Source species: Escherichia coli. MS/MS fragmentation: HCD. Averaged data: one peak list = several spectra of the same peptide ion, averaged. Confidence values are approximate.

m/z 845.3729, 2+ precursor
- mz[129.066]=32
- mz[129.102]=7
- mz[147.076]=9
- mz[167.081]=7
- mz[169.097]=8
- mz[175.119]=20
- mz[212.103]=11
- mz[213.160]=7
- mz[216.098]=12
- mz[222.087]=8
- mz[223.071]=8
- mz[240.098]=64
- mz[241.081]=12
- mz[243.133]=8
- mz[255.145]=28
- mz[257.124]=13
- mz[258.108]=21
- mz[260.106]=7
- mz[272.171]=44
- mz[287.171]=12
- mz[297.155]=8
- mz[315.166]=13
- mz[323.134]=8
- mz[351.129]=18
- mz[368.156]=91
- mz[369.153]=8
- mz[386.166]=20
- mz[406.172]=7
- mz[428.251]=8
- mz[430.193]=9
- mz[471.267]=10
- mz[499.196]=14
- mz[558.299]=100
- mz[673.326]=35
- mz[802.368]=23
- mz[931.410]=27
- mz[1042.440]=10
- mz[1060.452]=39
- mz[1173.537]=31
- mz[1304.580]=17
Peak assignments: 175.119 is y1 +R | 272.171 is y2 +P | 471.267 is y4 +AQ | 558.299 is y5 +S | 673.326 is y6 +N(deam) | 802.368 is y7 +E | 931.410 is y8 +E | 1060.452 is y9 +E | 1173.537 is y10 +L | 1304.580 is y11 +M | 258.108 is b2 +EQ | 386.166 is b3 +Q | 255.145 is y2-NH3 | 1042.440 is y9-H2O | 240.098 is b2-H2O | 241.081 is b2-NH3 | 368.156 is b3-H2O | 499.196 is b4-H2O | 243.133 is int. LE | 257.124 is int. QQ | 260.106 is int. QM | 297.155 is int. AQP | 369.153 is b3-H2O iso1
Leading candidate: EQQMLEEEN(deam)SAQPR 99%
Formula: C67H108N20O29S; Calculated monoisotopic mass: 1688.7312 Da; Matched intensity: 78%; Cleavages seen: 11 of 13